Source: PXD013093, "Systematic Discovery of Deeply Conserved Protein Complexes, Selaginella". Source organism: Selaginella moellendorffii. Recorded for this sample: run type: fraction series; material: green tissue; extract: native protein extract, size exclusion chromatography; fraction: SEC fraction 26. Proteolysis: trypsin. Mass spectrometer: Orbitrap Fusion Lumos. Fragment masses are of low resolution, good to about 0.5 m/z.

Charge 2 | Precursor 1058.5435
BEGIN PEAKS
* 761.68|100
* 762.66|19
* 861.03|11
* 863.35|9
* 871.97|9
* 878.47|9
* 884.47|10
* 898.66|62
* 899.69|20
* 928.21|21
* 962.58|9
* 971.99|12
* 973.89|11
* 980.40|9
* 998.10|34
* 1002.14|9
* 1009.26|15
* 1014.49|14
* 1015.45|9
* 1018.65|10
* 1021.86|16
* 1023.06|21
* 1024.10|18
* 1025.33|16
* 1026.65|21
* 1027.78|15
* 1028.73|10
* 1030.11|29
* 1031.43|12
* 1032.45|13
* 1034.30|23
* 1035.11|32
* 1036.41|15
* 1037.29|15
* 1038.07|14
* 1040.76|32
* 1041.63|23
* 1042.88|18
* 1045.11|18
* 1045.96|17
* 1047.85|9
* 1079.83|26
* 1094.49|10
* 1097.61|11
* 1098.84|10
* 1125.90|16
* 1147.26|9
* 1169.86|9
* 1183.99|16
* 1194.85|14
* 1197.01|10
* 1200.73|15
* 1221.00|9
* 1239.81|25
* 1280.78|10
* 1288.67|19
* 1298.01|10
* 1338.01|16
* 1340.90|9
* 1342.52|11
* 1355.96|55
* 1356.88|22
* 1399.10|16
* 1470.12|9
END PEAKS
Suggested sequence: SSSIGSQATTAQVHPQLFTR
Est. probability: 0.99
Mods: none
Formula: C90H146N28O31
Precursor error: +0.7 ppm
Intensity explained: 31%
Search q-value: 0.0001
Labelled peaks:
ion	m/z
y6	761.68
y6 13C	762.66
y7	898.66
y7 13C	899.69
y9	1125.90
y10	1197.01
b13-H2O	1200.73
y11	1298.01
b14	1355.96
b14 13C	1356.88
y12	1399.10
y13	1470.12